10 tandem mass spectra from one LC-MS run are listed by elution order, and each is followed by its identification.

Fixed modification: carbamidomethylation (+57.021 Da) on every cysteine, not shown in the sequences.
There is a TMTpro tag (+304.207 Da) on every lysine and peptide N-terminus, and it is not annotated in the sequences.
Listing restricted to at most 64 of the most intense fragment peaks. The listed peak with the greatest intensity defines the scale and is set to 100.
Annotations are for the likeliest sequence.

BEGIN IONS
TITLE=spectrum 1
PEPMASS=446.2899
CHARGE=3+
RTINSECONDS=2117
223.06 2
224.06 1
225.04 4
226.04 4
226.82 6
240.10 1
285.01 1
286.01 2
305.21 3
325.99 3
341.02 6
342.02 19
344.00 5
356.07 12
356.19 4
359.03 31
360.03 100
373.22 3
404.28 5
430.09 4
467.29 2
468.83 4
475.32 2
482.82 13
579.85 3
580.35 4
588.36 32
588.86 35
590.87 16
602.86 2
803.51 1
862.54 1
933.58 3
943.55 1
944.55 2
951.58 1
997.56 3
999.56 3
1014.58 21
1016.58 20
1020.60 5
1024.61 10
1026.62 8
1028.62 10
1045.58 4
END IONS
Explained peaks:
- y3, 373.22
- y5, 862.54
- y6, 933.58
- y6^2+, 467.29
- b1, 404.28
- b2, 475.32
- b4^2+, 482.82
- y3-NH3, 356.19
- whole tag, 305.21
Suggested sequence: VAGKPTR
Confidence: fairly confident
Elemental formula: C47[13C]14H107N13[15N]4O15
Monoisotopic mass: 1335.8484 Da
Mass error: -0.4 ppm
Explained intensity: 8%
Bond coverage: 3 of 6
Measured neutral mass: 1335.848 Da

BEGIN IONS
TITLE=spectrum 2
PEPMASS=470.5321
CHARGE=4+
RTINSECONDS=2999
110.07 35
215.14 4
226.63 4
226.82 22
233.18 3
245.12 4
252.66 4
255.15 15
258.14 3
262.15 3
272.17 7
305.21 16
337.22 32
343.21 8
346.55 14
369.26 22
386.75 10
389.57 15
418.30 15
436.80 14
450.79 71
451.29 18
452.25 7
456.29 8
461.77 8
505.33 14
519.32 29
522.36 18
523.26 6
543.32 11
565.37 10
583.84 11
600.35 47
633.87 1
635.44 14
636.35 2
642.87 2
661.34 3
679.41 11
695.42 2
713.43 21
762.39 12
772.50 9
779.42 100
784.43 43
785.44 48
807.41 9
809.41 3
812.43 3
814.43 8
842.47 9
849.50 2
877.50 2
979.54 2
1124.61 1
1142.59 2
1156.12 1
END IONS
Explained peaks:
- y2, 272.17
- y3, 343.21
- y4, 456.29
- y5, 543.32
- y6, 600.35
- y7, 713.43
- y8, 842.47
- y9, 979.54
- y10, 1142.59
- b1^2+, 369.26
- b2^2+, 450.79
- b3^2+, 519.32
- b3^3+, 346.55
- b4^2+, 583.84
- b4^3+, 389.57
- y2-NH3, 255.15
- y7-H2O, 695.42
- internal LGS, 258.14
- immonium H, 110.07
- whole tag, 305.21
Suggested sequence: KYHELGSLAPR
Confidence: confident
Elemental formula: C73[13C]14H141N19[15N]4O22
Monoisotopic mass: 1878.0973 Da
Mass error: +1.1 ppm
Explained intensity: 42%
Bond coverage: 9 of 10
Measured neutral mass: 1878.099 Da

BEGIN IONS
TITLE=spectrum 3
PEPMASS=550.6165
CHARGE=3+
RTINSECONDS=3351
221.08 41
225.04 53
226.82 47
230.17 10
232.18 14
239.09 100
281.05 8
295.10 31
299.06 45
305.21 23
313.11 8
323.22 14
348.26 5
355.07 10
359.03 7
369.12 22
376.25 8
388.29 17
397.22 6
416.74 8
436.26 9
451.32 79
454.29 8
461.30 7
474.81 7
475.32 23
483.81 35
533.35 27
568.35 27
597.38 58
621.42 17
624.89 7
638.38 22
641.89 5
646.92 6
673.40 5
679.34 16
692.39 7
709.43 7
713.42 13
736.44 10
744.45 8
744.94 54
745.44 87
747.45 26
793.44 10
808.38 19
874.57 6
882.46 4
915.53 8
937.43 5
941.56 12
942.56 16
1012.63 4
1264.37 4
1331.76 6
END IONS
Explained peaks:
- y1, 451.32
- y3, 713.42
- b1, 436.26
- b3, 679.34
- b4, 808.38
- b5, 937.43
- whole tag, 305.21
Suggested sequence: MNEEEFDK
Confidence: fairly confident
Elemental formula: C59[13C]14H114N12[15N]4O24S
Monoisotopic mass: 1648.8264 Da
Mass error: +0.8 ppm
Explained intensity: 14%
Bond coverage: 5 of 7
Measured neutral mass: 1648.828 Da

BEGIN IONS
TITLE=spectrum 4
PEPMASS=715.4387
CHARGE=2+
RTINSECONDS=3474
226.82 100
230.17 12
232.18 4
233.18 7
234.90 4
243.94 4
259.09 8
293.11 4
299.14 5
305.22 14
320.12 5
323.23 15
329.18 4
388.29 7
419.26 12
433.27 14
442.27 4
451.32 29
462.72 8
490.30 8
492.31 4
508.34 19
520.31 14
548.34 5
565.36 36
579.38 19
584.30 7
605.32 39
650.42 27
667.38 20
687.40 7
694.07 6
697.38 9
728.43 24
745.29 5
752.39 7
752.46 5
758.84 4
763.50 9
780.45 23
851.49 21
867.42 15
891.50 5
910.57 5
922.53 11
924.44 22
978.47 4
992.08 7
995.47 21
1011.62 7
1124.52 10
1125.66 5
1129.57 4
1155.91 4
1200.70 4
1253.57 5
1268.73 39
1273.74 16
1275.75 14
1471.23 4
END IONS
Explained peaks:
- y1, 451.32
- y2, 508.34
- y3, 579.38
- y4, 650.42
- y5, 763.50
- y6, 910.57
- y7, 1011.62
- b1, 419.26
- b2, 520.31
- b3, 667.38
- b4, 780.45
- b5, 851.49
- b6, 922.53
- a2, 492.31
- a4, 752.46
- whole tag, 305.22
Suggested sequence: NTFIAAGK
Confidence: confident
Elemental formula: C53[13C]14H110N12[15N]4O17
Monoisotopic mass: 1428.8586 Da
Mass error: +3.0 ppm
Explained intensity: 31%
Bond coverage: 7 of 7
Measured neutral mass: 1428.863 Da

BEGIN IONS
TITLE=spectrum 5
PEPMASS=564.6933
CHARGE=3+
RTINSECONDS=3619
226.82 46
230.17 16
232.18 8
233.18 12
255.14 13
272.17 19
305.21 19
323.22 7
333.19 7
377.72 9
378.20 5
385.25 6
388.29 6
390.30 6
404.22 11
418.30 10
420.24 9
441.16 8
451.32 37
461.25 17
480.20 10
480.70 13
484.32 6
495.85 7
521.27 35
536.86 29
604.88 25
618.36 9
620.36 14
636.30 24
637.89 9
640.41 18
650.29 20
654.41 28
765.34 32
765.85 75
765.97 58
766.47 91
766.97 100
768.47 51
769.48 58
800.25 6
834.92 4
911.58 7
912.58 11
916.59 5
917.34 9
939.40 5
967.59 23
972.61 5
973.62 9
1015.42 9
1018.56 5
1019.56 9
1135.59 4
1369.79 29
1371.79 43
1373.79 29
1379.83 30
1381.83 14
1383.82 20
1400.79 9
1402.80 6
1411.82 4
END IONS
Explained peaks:
- y2, 272.17
- y3, 385.25
- y4, 484.32
- y6, 640.41
- y7^2+, 536.86
- y9^2+, 637.89
- b1, 418.30
- b3, 620.36
- b6^2+, 604.88
- b7^2+, 654.41
- y2-NH3, 255.14
- a1, 390.30
- whole tag, 305.21
Suggested sequence: LSDKGVVIPR
Confidence: fairly confident
Elemental formula: C64[13C]14H136N16[15N]4O20
Monoisotopic mass: 1691.0591 Da
Mass error: -0.6 ppm
Explained intensity: 16%
Bond coverage: 6 of 9
Measured neutral mass: 1691.058 Da

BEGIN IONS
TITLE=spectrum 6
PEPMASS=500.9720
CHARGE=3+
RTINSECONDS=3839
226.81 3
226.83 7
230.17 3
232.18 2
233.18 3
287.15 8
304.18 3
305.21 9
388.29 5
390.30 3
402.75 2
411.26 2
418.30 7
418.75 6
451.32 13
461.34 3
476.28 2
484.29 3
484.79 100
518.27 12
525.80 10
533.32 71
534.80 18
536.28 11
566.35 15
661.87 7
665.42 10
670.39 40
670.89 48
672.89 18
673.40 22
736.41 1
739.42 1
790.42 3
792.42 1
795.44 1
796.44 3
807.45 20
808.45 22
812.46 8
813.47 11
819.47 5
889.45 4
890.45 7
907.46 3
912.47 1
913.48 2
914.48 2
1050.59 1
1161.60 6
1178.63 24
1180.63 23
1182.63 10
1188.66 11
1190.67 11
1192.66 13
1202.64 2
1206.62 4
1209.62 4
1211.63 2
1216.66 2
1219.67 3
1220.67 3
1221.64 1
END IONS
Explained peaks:
- y1, 451.32
- y2, 566.35
- y3, 665.42
- y4^2+, 411.26
- y5^2+, 484.79
- b1, 418.30
- b2, 533.32
- b4^2+, 418.75
- b6, 1050.59
- b6^2+, 525.80
- y4-NH3^2+, 402.75
- y5-NH3^2+, 476.28
- b4-NH3, 819.47
- a1, 390.30
- internal DFRV, 518.27
- whole tag, 305.21
Suggested sequence: LDFRVDK
Confidence: confident
Elemental formula: C56[13C]14H115N13[15N]4O18
Monoisotopic mass: 1499.8957 Da
Mass error: -1.0 ppm
Explained intensity: 39%
Bond coverage: 6 of 6
Measured neutral mass: 1499.894 Da

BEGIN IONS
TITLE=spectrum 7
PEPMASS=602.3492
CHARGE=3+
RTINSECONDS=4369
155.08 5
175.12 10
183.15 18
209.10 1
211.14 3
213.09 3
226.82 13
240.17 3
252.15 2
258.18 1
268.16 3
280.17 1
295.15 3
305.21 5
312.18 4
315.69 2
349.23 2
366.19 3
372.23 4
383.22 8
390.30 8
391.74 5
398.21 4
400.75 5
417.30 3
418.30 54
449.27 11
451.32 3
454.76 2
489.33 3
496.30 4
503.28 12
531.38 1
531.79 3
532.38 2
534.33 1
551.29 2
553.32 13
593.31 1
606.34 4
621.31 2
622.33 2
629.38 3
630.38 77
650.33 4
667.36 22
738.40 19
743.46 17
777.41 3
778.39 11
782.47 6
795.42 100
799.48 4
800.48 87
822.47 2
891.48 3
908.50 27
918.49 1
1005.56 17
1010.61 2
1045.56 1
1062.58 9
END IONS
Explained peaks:
- y1, 175.12
- y2, 312.18
- y3, 383.22
- y4, 496.30
- y5, 553.32
- y6, 667.36
- y7, 738.40
- y8, 795.42
- y8^2+, 398.21
- y9, 908.50
- y9^2+, 454.76
- y10, 1005.56
- y10^2+, 503.28
- y11, 1062.58
- y11^2+, 531.79
- b1, 418.30
- b3, 630.38
- b4, 743.46
- b5, 800.48
- b7, 1010.61
- y2-NH3, 295.15
- y3-NH3, 366.19
- y6-NH3, 650.33
- y8-NH3, 778.39
- y9-NH3, 891.48
- y11-NH3, 1045.56
- b5-H2O, 782.47
- a1, 390.30
- internal GP, 155.08
- internal PI-CO, 183.15
- internal AH, 209.10
- internal PI, 211.14
- internal PD, 213.09
- internal LGP, 268.16
- whole tag, 305.21
Suggested sequence: LPDLGPIGANGLAHR
Confidence: confident
Elemental formula: C74[13C]7H134N22[15N]2O22
Monoisotopic mass: 1804.0280 Da
Mass error: -1.2 ppm
Explained intensity: 87%
Bond coverage: 13 of 14
Measured neutral mass: 1804.026 Da

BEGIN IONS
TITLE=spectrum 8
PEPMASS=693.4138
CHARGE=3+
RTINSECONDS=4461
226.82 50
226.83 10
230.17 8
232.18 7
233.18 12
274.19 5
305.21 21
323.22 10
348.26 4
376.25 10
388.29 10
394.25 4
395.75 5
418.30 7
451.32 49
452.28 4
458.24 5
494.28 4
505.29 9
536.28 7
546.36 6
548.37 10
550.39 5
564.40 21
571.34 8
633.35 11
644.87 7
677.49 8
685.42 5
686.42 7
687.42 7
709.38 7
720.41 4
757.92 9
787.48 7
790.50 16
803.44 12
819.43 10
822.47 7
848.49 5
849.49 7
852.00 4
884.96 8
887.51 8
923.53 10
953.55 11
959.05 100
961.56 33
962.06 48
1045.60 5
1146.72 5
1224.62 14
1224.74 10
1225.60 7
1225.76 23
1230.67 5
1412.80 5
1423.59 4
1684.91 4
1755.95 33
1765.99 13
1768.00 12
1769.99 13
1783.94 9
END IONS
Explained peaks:
- y1, 451.32
- y2, 564.40
- y4, 790.50
- y4^2+, 395.75
- y7, 1146.72
- y10^2+, 787.48
- y11^2+, 852.00
- b1, 376.25
- b2, 505.29
- b3, 633.35
- b4, 819.43
- b6, 1045.60
- b8^2+, 644.87
- b10^2+, 757.92
- a1, 348.26
- precursor-H2O^3+, 687.42
- whole tag, 305.21
Suggested sequence: AEQWLLSRPEIK
Confidence: confident
Elemental formula: C83[13C]14H158N20[15N]4O25
Monoisotopic mass: 2077.2181 Da
Mass error: +0.7 ppm
Explained intensity: 25%
Bond coverage: 9 of 11
Measured neutral mass: 2077.220 Da

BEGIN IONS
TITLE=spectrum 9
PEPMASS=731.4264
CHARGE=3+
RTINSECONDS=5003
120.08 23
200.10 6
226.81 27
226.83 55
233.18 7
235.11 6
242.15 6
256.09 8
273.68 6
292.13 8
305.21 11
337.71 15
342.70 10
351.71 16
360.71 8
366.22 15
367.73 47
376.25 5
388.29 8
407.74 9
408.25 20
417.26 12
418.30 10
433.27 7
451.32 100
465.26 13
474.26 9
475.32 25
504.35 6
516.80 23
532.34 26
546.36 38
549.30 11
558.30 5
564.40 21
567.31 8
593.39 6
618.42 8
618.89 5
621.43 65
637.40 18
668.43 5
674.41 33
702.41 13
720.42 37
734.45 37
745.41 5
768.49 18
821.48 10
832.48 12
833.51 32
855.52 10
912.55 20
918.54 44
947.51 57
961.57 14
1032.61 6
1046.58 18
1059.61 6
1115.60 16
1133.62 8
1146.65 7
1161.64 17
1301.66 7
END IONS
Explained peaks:
- y1, 451.32
- y2, 637.40
- y3, 734.45
- y3^2+, 367.73
- y4, 821.48
- y5, 918.54
- b1, 418.30
- b2, 532.34
- b4, 720.42
- b5, 833.51
- b6, 961.57
- b7, 1032.61
- b8, 1161.64
- b4-H2O, 702.41
- a2, 504.35
- whole tag, 305.21
Suggested sequence: INSTLQAELPSPWK
Confidence: confident
Elemental formula: C88[13C]14H164N20[15N]4O28
Monoisotopic mass: 2191.2498 Da
Mass error: +3.5 ppm
Explained intensity: 37%
Bond coverage: 12 of 13
Measured neutral mass: 2191.257 Da
Likely interfering peptide: GLAQGTDVSFGSFGLK (3+), giving b2 475.32, b3 546.36, y2 564.40, y3 621.43, b4 674.41, y4 768.49, b6 832.48, y5 855.52, y6 912.55, b7 947.51, b8 1046.58, y7 1059.61, b9 1133.62, y8 1146.65

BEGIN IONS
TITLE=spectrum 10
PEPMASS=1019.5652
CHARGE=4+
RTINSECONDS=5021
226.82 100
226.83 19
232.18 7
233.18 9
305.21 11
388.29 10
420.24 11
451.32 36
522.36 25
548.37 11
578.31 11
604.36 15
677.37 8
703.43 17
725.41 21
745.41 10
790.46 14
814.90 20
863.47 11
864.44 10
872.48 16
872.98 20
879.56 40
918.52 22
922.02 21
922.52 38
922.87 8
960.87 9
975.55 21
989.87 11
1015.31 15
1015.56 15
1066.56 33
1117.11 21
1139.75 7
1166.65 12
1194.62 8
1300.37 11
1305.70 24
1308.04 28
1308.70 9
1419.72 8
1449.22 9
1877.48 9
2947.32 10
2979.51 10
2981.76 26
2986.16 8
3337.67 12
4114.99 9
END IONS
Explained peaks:
- y1, 451.32
- y2, 522.36
- y5, 879.56
- y11^2+, 975.55
- y14^2+, 1117.11
- y15^2+, 1166.65
- b1, 420.24
- b3, 604.36
- b4, 703.43
- b5, 863.47
- b10^2+, 872.48
- b11^2+, 922.02
- precursor-NH3^4+, 1015.31
- whole tag, 305.21
- b10^2+ M+1, 872.98
- b11^2+ M+1, 922.52
- precursor-NH3^4+ M+1, 1015.56
Suggested sequence: DLAVCIYGDKVPADKYMNTEPFLAK
Confidence: fairly confident
Elemental formula: C161[13C]28H300N34[15N]8O51S2
Monoisotopic mass: 4074.2316 Da
Mass error: +0.0 ppm
Explained intensity: 40%
Bond coverage: 10 of 24
Measured neutral mass: 4074.232 Da

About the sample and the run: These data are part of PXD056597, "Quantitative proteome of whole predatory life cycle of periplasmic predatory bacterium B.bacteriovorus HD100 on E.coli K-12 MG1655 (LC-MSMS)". Sample from Bdellovibrio bacteriovorus HD100. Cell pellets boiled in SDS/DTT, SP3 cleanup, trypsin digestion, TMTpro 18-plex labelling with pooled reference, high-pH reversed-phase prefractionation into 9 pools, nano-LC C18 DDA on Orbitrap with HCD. Sample details: strain: HD100 and K-12 MG1655; material: cell pellet; genotype: wild type; medium: Ca/HEPES buffer. Proteolysis was carried out with trypsin. What were the spectra measured on? Orbitrap Fusion Lumos.